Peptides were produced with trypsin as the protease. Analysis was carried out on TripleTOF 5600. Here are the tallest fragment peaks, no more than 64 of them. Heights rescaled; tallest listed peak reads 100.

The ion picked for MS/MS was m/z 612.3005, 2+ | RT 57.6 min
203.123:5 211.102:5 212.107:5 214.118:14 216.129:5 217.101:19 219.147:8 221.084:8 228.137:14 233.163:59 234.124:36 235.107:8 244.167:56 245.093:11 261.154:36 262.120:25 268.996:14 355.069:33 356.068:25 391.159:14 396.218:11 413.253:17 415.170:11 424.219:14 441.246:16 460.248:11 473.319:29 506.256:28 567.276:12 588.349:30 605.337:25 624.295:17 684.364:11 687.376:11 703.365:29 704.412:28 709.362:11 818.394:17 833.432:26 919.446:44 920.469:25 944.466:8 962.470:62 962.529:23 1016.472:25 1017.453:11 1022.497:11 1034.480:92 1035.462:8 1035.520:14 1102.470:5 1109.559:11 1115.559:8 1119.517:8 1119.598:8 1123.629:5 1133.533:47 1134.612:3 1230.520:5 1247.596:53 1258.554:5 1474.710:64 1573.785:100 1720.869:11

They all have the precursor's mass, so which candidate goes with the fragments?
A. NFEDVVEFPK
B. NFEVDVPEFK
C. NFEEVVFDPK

NFEEVVFDPK, option C.

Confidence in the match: 99%
Peak annotations: y(2) = 244.167, y(4) = 506.256, y(5) = 605.337, y(6) = 704.412, y(7) = 833.432, y(8) = 962.470, y(9) = 1109.559, b(2) = 262.120, b(3) = 391.159, y(6)-NH3 = 687.376, y(8)-H2O = 944.466, b(2)-NH3 = 245.093, a(2) = 234.124